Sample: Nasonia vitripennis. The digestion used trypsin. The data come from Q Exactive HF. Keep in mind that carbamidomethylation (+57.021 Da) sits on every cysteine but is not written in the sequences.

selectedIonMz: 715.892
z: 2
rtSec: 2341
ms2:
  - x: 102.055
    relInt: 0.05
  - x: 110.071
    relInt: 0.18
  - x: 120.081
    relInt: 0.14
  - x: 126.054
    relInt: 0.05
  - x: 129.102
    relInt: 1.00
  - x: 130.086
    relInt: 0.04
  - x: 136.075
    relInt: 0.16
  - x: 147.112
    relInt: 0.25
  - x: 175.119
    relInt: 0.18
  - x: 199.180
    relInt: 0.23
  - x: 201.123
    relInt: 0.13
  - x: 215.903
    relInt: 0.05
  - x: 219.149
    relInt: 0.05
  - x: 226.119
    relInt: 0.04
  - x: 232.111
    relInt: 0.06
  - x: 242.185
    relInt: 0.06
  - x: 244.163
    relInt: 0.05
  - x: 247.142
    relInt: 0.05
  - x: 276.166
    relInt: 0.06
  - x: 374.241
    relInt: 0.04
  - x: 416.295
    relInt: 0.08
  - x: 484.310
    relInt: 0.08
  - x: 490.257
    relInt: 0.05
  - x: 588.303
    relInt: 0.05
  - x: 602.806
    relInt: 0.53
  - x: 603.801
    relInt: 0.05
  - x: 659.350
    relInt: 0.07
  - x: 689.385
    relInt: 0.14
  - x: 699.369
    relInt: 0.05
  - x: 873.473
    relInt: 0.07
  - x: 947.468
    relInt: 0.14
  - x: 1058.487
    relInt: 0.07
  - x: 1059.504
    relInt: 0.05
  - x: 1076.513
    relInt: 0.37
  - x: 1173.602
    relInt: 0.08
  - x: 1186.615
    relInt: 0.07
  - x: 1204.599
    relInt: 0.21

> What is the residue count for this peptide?
12 residues in total.

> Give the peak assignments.
y1 147.11, y3 374.24, y6 689.39, y8 947.47, y9 1076.51, y10 1204.60, y10^2 602.81, y11^2 659.35, b4 484.31, y1-H2O 129.10, y1-NH3 130.09, y2-H2O 242.19, y9-H2O 1058.49, a2 199.18, internal SL 201.12, immonium E 102.06

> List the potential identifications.
LLKEEESLDNIK (confident)

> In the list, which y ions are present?
y1, y3, y6, y8, y9, y10 and y11.

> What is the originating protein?
RNA helicase (A0A7M7QBS9), residues 294 to 305.

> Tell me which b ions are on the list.
b4.

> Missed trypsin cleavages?
1, after K3.